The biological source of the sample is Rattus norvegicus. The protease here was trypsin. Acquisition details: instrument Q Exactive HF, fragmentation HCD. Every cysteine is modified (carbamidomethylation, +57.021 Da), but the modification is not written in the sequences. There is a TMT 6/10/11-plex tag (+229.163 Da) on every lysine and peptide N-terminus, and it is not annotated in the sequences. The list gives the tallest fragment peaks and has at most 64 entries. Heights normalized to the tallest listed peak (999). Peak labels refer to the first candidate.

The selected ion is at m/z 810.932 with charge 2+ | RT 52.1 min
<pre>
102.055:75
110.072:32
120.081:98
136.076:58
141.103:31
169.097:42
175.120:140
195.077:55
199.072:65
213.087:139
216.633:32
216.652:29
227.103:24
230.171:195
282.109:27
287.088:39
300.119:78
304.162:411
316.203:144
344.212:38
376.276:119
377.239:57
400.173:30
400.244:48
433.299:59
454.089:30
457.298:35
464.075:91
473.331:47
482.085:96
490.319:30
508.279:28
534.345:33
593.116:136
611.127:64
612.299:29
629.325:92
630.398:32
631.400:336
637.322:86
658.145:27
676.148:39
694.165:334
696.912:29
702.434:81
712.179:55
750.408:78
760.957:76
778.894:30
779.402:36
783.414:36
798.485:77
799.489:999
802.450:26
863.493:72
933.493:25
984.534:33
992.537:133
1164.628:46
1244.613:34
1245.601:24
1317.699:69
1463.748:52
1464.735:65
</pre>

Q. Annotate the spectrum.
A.
ion	m/z
y2	304.16
whole tag	230.17
y1	175.12
b6	992.54
imm F	120.08
y5	629.33
b3	637.32
b4	750.41
imm E	102.06
b5	863.49
b9	1317.70
b1	377.24
y10	1244.61
y8	984.53
y5-NH3	612.30
b2	508.28

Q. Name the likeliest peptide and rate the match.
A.
- FMELLEPLN(deam)ER 99%

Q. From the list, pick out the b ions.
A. b1, b2, b3, b4, b5, b6 and b9.

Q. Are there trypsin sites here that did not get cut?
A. No site was missed.

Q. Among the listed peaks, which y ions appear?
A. y1, y2, y5, y8 and y10.